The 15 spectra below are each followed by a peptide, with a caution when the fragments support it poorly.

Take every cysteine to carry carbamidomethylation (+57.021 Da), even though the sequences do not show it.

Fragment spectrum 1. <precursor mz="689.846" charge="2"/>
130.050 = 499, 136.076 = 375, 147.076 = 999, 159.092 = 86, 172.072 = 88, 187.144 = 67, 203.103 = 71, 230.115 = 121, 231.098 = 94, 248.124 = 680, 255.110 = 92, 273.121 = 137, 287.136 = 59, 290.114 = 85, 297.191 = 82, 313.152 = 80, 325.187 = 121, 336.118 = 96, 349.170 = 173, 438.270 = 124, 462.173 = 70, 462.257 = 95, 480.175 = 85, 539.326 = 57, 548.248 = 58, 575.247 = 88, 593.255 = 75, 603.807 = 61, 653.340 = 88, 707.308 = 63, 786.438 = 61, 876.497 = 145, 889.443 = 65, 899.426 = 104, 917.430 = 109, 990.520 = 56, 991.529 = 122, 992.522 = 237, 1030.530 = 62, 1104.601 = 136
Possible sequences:
1. GSYGDLGGPIITTQ (0.99)
Bond coverage: 7 of 13 | Protein's organism: Homo sapiens
Fragment assignments:
y1-NH3: 130.050
imm. Y: 136.076
y1: 147.076
int TT: 203.103
y2-H2O: 230.115
y2-NH3: 231.098
y2: 248.124
b3-H2O: 290.114
int LGGP: 325.187
int YGD: 336.118
y3: 349.170
y4: 462.257
b5: 480.175
b6-H2O: 575.247
b6: 593.255
b8: 707.308
y8: 786.438
a10: 889.443
b10-H2O: 899.426
b10: 917.430
b11: 1030.530

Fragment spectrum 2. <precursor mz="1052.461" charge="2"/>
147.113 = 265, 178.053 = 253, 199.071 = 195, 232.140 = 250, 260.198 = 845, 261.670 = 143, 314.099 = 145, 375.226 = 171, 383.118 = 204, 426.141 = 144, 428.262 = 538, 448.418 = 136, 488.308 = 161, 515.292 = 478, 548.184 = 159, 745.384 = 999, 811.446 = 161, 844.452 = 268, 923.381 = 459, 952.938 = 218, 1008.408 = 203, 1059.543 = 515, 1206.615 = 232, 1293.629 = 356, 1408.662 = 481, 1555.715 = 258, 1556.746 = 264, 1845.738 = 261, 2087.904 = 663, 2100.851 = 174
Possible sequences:
1. ESDSEFDSFSQVTESPVGR isolated at M+1 (0.99)
Bond coverage: 10 of 18 | Protein's organism: Homo sapiens
Fragment assignments:
b2-H2O: 199.071
y2: 232.140
b3-H2O: 314.099
y4: 428.262
y5: 515.292
b5: 548.184
y7: 745.384
y8: 844.452
y10: 1059.543
y11: 1206.615
y12: 1293.629
y13: 1408.662
y14: 1555.715

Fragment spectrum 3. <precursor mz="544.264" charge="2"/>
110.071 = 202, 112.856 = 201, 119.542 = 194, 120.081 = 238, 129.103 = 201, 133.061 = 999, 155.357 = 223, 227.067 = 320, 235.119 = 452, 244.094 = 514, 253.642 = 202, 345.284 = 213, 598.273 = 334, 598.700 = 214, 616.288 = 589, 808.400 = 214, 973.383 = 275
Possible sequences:
1. HPFSFPLEN (0.80)
Fragment assignments:
imm. H: 110.071
imm. F: 120.081
y1: 133.061
b2: 235.119
y2-H2O: 244.094
b5-H2O: 598.273
b5: 616.288
b7-H2O: 808.400

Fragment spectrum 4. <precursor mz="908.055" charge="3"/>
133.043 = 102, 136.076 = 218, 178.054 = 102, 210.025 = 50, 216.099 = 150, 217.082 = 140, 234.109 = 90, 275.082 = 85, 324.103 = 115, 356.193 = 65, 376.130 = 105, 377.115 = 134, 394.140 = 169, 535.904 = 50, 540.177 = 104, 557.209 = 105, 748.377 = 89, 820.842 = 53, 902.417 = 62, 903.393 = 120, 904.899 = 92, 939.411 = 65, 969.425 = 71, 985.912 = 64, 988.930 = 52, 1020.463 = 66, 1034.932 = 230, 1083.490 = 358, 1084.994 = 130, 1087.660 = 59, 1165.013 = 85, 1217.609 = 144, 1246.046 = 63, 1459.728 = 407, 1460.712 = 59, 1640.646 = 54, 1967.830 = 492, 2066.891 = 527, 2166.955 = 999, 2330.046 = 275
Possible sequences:
1. DLPIHACSYCGIHDPACVVYCNT (0.60)
Fragment assignments:
imm. C(cam): 133.043
imm. Y: 136.076
y2-H2O: 216.099
y2-NH3: 217.082
y2: 234.109
int CN: 275.082
int YC: 324.103
y3-H2O: 376.130
y3-NH3: 377.115
y3: 394.140
y4-NH3: 540.177
y4: 557.209
b19 2+: 1083.490
b20 2+: 1165.013
b17: 1967.830
b18: 2066.891

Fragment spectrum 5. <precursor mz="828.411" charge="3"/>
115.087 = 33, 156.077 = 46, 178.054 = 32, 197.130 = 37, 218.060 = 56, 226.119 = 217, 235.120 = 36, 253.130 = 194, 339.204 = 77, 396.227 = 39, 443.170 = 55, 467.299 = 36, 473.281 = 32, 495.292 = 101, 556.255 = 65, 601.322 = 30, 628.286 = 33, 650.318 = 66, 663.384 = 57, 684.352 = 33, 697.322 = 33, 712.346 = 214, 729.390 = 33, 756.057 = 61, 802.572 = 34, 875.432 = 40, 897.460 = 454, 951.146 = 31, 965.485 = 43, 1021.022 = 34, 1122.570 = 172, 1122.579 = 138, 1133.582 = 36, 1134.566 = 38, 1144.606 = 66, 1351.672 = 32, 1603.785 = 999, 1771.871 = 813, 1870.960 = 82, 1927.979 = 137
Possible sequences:
1. GCPQLGVPAPPSEAPQPPEAHLPH (0.90)
Bond coverage: 10 of 23 | Protein's organism: Homo sapiens
Fragment assignments:
y1: 156.077
int VP: 197.130
b2: 218.060
int PQ: 226.119
y2-H2O: 235.120
y2: 253.130
int PQL: 339.204
int PQLG: 396.227
b4: 443.170
int PQLGV: 495.292
b5: 556.255
a7: 684.352
b7: 712.346
y22 3+: 756.057
y8: 897.460
y20 2+: 1021.022
y10: 1122.570
y22 2+: 1133.582
y15: 1603.785
y17: 1771.871
y18: 1870.960
y19: 1927.979

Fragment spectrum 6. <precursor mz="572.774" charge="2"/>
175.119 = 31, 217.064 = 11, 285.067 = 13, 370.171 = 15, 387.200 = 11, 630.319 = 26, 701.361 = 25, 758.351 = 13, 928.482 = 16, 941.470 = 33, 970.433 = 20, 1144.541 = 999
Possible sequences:
1. M[Oxidation]S[Dehydrated]NLASGVPDR (0.40)
Fragment assignments:
y1: 175.119
b2: 217.064
y3-NH3: 370.171
y3: 387.200
y6: 630.319
y7: 701.361
b8: 758.351
y9: 928.482
b10: 970.433
prec: 1144.541

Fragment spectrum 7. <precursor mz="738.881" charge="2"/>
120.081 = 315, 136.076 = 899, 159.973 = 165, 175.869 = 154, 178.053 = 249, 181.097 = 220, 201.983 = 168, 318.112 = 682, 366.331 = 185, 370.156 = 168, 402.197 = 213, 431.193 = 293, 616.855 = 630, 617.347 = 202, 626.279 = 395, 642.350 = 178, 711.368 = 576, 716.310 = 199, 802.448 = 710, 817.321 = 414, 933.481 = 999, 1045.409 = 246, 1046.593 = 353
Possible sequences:
1. MGEIIMGNIELTR (0.90)
Bond coverage: 4 of 12
Fragment assignments:
b3: 318.112
b4: 431.193
y7: 802.448
y8: 933.481

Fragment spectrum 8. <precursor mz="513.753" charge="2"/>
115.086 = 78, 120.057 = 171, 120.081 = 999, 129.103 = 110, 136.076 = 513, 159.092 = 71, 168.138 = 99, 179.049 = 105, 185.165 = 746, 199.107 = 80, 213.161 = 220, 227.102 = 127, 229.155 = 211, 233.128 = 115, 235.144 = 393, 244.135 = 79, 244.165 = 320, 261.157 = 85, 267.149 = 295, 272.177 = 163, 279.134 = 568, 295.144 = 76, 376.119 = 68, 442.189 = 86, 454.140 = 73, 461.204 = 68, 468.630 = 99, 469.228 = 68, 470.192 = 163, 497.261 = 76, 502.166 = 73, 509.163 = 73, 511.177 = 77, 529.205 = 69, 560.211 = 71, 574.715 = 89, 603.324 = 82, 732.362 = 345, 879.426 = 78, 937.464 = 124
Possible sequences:
1. FFEMDIPK (0.98)
Bond coverage: 4 of 7 | Protein's organism: Homo sapiens
Fragment assignments:
imm. F: 120.081
y1-H2O: 129.103
y2: 244.165
a2: 267.149
b2: 295.144
int EMD: 376.119
y5: 603.324
y6: 732.362
y7: 879.426

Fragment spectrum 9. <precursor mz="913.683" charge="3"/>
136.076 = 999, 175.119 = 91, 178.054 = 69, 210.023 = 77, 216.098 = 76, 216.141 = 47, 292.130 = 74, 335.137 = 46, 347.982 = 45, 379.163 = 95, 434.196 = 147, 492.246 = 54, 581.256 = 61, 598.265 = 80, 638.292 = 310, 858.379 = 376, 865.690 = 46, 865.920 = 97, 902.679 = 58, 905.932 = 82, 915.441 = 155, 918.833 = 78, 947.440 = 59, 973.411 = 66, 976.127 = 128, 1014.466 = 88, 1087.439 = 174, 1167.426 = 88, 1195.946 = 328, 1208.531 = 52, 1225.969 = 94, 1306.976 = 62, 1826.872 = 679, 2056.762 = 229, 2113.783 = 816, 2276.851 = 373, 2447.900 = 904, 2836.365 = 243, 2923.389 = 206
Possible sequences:
1. GAYGGGYGGYDDYNGYNDGYGFGSDR plus a sodium ion in place of a proton (+21.982 Da), site not determined (0.90)
Protein's organism: Homo sapiens
Fragment assignments:
imm. Y: 136.076
y1: 175.119
b3: 292.130
int YNG: 335.137
y4: 434.196
y6: 638.292
y8: 858.379
y16 2+: 918.833
y9: 973.411
y10: 1087.439
y21 2+: 1167.426
y22 2+: 1195.946
y18: 2056.762
y19: 2113.783
y20: 2276.851
y23: 2447.900

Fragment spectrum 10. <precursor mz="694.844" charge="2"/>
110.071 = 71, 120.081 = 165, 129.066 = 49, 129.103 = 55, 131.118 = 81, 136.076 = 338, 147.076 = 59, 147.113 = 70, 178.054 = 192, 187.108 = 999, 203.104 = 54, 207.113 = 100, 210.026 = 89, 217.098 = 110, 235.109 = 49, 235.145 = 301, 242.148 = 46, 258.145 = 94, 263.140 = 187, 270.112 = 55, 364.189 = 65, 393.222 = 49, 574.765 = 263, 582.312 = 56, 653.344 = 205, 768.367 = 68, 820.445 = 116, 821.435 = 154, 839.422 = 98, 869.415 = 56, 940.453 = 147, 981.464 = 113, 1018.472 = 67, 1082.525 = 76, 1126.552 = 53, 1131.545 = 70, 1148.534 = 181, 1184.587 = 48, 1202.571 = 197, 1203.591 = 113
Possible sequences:
1. VYTADPYHALAPA (0.65)
Fragment assignments:
imm. H: 110.071
imm. Y: 136.076
y2: 187.108
a2: 235.145
y3: 258.145
b2: 263.140
b3: 364.189
int HALA: 393.222
int PYHALA: 653.344
b9: 1018.472
y11: 1126.552
b10: 1131.545
b11-H2O: 1184.587
b11: 1202.571

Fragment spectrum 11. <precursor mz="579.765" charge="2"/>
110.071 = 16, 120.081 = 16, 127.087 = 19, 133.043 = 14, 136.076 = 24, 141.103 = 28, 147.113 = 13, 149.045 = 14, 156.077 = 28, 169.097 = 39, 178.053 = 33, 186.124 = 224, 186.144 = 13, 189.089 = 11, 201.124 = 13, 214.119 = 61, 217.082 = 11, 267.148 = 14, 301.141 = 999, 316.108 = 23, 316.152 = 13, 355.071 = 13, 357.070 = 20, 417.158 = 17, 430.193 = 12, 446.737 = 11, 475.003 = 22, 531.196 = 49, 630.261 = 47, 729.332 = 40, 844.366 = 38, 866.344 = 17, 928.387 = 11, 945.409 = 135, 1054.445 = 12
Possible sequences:
1. NVTDVVNTCH (0.99)
Bond coverage: 8 of 9 | Protein's organism: Homo sapiens
Fragment assignments:
imm. H: 110.071
imm. C(cam): 133.043
y1: 156.077
a2: 186.124
b2: 214.119
y2: 316.108
int VTD: 316.152
y3: 417.158
b4: 430.193
y4: 531.196
y5: 630.261
y6: 729.332
y7: 844.366
y8-NH3: 928.387
y8: 945.409

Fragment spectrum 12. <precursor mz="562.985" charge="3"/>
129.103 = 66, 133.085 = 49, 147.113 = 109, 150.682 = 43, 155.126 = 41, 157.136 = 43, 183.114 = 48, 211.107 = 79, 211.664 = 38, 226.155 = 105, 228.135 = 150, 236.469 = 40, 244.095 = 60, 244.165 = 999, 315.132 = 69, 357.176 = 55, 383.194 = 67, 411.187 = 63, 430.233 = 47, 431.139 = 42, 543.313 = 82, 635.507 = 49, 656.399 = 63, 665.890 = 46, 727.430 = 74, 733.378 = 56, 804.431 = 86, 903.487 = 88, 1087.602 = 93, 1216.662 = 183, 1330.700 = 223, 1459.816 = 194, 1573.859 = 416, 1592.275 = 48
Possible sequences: none found

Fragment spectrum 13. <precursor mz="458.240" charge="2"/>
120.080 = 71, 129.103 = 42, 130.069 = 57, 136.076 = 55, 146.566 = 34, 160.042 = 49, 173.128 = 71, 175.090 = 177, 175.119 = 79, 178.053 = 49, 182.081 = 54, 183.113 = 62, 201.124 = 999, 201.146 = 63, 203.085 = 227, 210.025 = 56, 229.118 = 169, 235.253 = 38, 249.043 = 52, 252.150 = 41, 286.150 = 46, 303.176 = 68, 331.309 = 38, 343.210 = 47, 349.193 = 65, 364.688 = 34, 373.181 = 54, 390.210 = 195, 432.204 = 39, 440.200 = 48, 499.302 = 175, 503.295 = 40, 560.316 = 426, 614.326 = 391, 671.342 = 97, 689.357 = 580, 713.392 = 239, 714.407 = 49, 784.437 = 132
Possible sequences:
1. MAVDGVAPR (0.99)
Bond coverage: 6 of 8 | Protein's organism: Homo sapiens
Fragment assignments:
a2: 175.090
y1: 175.119
b2: 203.085
y3: 343.210
y5: 499.302
y6: 614.326
y7: 713.392
y8: 784.437

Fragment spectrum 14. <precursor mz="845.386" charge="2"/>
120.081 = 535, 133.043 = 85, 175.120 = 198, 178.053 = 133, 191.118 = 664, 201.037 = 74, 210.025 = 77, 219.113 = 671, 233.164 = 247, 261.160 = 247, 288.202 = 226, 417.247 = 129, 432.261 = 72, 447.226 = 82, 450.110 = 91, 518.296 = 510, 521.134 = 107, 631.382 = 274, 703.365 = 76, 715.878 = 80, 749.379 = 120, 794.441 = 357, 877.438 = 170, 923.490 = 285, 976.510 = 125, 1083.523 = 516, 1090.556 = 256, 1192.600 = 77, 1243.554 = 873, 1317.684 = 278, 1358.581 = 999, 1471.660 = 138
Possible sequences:
1. AFLDCCEYITQ[Deamidated]LR (0.99)
Bond coverage: 11 of 12 | Protein's organism: Bos taurus
Fragment assignments:
imm. F: 120.081
imm. C(cam): 133.043
y1: 175.120
a2: 191.118
b2: 219.113
int FL-CO: 233.164
int FL: 261.160
y2: 288.202
y3: 417.247
b4: 447.226
int CCE: 450.110
y4: 518.296
y5: 631.382
y6: 794.441
y7: 923.490
y8: 1083.523
y9: 1243.554
y10: 1358.581
y11: 1471.660

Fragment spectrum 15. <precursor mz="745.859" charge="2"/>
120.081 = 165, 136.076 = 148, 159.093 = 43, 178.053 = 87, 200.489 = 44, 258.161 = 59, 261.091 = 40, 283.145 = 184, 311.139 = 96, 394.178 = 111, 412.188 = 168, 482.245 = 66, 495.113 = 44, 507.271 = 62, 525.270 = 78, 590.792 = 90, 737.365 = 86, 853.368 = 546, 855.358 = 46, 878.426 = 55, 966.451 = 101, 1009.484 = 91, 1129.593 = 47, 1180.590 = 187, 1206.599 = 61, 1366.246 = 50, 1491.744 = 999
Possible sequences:
1. FYTLIPHDFGMK with a sodium ion in place of a proton (+21.982 Da); the site is not settled (0.40)
Fragment assignments:
imm. F: 120.081
imm. Y: 136.076
a2: 283.145
b2: 311.139
b3-H2O: 394.178
b3: 412.188
y4: 482.245
b4: 525.270
y10 2+: 590.792
y7: 853.368
y8: 966.451
b8: 1009.484
y10: 1180.590

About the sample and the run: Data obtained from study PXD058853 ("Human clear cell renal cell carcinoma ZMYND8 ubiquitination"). Species of origin: Homo sapiens. Proteins were cut into peptides with trypsin. MS/MS acquired on LTQ Orbitrap Elite. Fragment m/z values are singly charged equivalents where a charge could be assigned, and as recorded otherwise.